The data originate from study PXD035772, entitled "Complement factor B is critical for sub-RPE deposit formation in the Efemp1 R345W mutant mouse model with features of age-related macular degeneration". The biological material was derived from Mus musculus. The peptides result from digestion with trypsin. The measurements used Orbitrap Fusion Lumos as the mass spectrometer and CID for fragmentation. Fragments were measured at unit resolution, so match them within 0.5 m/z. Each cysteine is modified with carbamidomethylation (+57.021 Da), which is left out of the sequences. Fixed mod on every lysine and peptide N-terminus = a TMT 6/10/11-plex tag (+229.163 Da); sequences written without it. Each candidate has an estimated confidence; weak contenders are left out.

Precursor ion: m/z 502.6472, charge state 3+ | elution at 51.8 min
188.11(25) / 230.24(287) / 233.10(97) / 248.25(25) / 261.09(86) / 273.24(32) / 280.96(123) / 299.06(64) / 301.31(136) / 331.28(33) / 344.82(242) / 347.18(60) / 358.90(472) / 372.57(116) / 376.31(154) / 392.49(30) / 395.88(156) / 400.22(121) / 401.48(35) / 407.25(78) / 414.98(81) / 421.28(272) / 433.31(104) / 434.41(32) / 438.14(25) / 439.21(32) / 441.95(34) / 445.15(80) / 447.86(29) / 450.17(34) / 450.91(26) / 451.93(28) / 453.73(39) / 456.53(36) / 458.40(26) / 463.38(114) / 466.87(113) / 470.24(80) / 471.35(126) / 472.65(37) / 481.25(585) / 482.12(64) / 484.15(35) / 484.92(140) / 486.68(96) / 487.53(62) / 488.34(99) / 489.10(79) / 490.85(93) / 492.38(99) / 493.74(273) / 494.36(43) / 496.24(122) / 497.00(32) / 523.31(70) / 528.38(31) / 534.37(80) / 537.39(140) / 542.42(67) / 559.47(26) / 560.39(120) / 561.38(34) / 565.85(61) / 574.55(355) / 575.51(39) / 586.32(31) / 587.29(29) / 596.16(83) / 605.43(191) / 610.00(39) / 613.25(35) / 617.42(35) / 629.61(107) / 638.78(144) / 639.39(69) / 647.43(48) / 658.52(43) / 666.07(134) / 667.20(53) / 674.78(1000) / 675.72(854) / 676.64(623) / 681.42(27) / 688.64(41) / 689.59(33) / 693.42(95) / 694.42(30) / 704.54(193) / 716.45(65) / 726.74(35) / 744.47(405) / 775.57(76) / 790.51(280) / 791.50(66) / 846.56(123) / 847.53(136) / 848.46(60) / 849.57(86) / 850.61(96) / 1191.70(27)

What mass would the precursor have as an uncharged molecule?
It comes to 1504.920 Da, via (m/z − 1.00728) × 3.

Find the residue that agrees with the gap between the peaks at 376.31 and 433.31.
The gap is 57.00, which matches glycine (G), residue mass 57.02.

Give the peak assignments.
y1 = 376.31, y2 = 433.31, y3 = 596.16, y4 = 693.42, y5 = 790.51, y5^2 = 395.88, y6^2 = 574.55, b2 = 716.45, b2^2 = 358.90, b5^2 = 537.39, a1 = 331.28, y2 iso1 = 434.41, y4 iso1 = 694.42, y5 iso1 = 791.50

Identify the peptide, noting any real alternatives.
EKPPYGK
Confidence: near certain

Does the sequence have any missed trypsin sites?
Zero.